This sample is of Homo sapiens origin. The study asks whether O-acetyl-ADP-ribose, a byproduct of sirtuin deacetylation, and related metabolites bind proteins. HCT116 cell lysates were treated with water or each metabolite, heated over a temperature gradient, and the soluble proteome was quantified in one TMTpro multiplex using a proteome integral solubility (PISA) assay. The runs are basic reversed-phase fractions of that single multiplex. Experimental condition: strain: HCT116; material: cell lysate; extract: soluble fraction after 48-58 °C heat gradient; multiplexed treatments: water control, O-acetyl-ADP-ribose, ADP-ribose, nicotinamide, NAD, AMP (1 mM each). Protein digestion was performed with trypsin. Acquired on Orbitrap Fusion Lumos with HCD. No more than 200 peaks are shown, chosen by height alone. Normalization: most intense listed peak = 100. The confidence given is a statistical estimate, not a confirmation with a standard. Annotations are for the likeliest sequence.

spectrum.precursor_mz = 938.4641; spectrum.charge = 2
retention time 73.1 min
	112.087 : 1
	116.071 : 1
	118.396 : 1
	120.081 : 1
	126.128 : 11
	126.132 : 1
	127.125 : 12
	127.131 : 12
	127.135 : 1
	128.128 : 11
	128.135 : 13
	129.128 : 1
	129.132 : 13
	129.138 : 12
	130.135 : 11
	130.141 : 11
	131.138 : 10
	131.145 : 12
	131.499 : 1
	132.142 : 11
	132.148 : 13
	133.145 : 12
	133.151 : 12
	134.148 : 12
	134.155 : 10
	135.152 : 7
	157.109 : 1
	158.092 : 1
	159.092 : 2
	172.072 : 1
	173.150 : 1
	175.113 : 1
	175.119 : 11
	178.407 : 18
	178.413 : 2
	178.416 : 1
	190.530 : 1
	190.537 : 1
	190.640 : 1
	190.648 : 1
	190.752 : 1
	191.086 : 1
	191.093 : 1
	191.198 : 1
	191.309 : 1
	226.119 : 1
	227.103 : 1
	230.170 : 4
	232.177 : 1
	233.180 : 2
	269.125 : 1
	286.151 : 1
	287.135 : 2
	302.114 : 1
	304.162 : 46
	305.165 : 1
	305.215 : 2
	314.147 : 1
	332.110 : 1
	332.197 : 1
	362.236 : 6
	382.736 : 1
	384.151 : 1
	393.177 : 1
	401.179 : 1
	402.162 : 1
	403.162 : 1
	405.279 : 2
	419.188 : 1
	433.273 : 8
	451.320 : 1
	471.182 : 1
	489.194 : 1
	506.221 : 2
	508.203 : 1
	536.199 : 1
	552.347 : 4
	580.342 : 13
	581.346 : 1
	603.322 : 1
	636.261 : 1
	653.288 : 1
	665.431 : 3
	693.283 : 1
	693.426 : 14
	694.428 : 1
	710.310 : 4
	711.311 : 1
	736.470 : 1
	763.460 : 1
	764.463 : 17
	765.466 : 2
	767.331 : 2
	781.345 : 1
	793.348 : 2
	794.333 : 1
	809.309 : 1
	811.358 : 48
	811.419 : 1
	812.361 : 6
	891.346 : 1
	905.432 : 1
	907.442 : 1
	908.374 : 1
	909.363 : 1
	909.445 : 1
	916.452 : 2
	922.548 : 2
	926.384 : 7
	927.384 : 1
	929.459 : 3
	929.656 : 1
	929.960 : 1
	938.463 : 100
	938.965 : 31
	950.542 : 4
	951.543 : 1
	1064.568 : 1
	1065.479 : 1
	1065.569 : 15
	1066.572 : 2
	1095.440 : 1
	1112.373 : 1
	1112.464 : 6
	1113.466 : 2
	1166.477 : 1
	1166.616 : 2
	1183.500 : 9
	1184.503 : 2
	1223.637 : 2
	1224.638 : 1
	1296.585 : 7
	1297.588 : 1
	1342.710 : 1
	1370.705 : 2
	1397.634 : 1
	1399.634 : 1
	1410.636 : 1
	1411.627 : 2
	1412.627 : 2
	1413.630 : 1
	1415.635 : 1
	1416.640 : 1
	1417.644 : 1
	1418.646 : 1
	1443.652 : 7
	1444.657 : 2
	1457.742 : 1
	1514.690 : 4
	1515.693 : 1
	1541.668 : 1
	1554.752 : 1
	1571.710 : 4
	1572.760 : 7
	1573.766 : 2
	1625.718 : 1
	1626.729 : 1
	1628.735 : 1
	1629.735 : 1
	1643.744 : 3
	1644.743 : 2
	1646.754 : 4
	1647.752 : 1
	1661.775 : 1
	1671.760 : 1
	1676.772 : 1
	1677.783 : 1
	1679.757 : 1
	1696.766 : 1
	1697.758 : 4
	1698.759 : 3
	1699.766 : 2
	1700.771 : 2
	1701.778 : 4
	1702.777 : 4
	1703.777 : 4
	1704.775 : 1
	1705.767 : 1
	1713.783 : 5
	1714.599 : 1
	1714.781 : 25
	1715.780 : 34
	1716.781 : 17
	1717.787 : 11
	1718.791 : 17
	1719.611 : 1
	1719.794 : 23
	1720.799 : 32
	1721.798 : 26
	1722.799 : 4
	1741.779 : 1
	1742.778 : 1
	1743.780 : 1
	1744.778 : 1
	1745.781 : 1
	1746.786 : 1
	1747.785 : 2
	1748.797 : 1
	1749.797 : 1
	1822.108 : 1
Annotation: 175.119 -> y1, 304.162 -> y2, 419.188 -> y3, 506.221 -> y4, 653.288 -> y5, 710.310 -> y6, 811.358 -> y7, 926.384 -> y8, 1112.464 -> y9, 1183.500 -> y10, 1296.585 -> y11, 1443.652 -> y12, 1514.690 -> y13, 362.236 -> b1, 433.273 -> b2, 580.342 -> b3, 693.426 -> b4, 764.463 -> b5, 950.542 -> b6, 1065.569 -> b7, 1166.616 -> b8, 1223.637 -> b9, 1370.705 -> b10, 1457.742 -> b11, 1572.760 -> b12, 157.109 -> y1-H2O, 158.092 -> y1-NH3, 286.151 -> y2-H2O, 287.135 -> y2-NH3, 401.179 -> y3-H2O, 402.162 -> y3-NH3, 489.194 -> y4-NH3, 636.261 -> y5-NH3, 693.283 -> y6-NH3, 793.348 -> y7-H2O, 794.333 -> y7-NH3, 908.374 -> y8-H2O, 909.363 -> y8-NH3, 1095.440 -> y9-NH3, 1166.477 -> y10-NH3, 1554.752 -> b12-H2O, 405.279 -> a2, 552.347 -> a3, 665.431 -> a4, 736.470 -> a5, 922.548 -> a6, 1342.710 -> a10, 929.459 -> p-H2O(2+), 938.463 -> p(2+), 302.114 -> internal WD, 332.110 -> internal SDE, 332.197 -> internal AFL, 393.177 -> internal TGFS, 403.162 -> internal WDT, 112.087 -> imm(R-NH3), 120.081 -> imm(F), 159.092 -> imm(W), 305.215 -> intact tag, 126.128 -> tag reporter, 126.132 -> tag reporter, 127.125 -> tag reporter, 127.131 -> tag reporter, 127.135 -> tag reporter, 128.128 -> tag reporter, 128.135 -> tag reporter, 129.128 -> tag reporter, 129.132 -> tag reporter, 129.138 -> tag reporter, 130.135 -> tag reporter, 130.141 -> tag reporter, 131.138 -> tag reporter, 131.145 -> tag reporter, 132.142 -> tag reporter, 132.148 -> tag reporter, 133.145 -> tag reporter, 133.151 -> tag reporter, 134.148 -> tag reporter, 134.155 -> tag reporter, 135.152 -> tag reporter, 305.165 -> y2 M+1, 581.346 -> b3 M+1, 694.428 -> b4 M+1, 711.311 -> y6 M+1, 765.466 -> b5 M+1, 812.361 -> y7 M+1, 927.384 -> y8 M+1, 929.960 -> p-H2O(2+) M+1, 938.965 -> p(2+) M+1, 951.543 -> b6 M+1, 1066.572 -> b7 M+1, 1113.466 -> y9 M+1, 1184.503 -> y10 M+1, 1224.638 -> b9 M+1, 1297.588 -> y11 M+1, 1444.657 -> y12 M+1, 1515.693 -> y13 M+1, 1573.766 -> b12 M+1
Interpretation: (+304.21)-GAFLAWDTGFSDER
Match confidence: confident
Modifications: a TMTpro tag on the N-terminus
Theoretical neutral mass: 1874.9124 Da
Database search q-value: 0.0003
Residues whose order the peaks leave open: none